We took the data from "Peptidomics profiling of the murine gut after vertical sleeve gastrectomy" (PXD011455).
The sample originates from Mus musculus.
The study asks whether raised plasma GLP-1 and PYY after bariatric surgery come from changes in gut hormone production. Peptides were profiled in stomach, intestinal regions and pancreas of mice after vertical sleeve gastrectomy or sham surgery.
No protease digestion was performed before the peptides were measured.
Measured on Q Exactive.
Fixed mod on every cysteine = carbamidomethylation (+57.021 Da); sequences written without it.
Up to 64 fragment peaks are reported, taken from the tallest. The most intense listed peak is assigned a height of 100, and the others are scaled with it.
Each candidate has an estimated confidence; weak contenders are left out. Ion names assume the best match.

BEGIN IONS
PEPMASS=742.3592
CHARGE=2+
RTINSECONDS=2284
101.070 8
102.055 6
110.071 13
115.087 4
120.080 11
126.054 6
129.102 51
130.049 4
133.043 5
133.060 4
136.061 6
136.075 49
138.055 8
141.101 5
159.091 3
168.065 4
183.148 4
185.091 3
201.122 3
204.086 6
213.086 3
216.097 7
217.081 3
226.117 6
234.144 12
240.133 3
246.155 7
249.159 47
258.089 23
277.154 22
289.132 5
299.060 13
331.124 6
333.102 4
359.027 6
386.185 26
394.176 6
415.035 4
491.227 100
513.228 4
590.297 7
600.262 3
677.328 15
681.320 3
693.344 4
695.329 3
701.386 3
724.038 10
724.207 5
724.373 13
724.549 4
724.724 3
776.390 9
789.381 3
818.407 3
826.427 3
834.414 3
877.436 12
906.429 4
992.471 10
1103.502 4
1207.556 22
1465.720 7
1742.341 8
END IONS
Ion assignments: {"234.14": "y2 +KS", "394.18": "y3 +C", "491.23": "y4 +P", "590.30": "y5 +V", "677.33": "y6 +S", "776.39": "y7 +V", "877.44": "y8 +T", "992.47": "y9 +D", "1207.56": "y11 +SQ", "277.15": "b2 +YL", "1103.50": "y10-NH3", "789.38": "b7-H2O", "681.32": "b12-NH3²⁺", "249.16": "a2", "201.12": "int. LS", "216.10": "int. SQ", "217.08": "int. DT", "258.09": "int. PC", "289.13": "int. CK", "331.12": "int. SQD", "386.19": "int. PCK", "101.07": "imm. Q", "133.04": "imm. C(cam)", "136.08": "imm. Y"}
First choice: YLSQDTVSVPCKS
Match confidence: secure
PTMs: only the fixed ones
Calculated monoisotopic mass: 1482.7024 Da
Explained intensity: 60%
Bond coverage: 9 of 12
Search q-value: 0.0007
Precursor neutral mass: 1482.704 Da
Residues the ladder does not order: Y1-L2, S3-Q4, K12-S13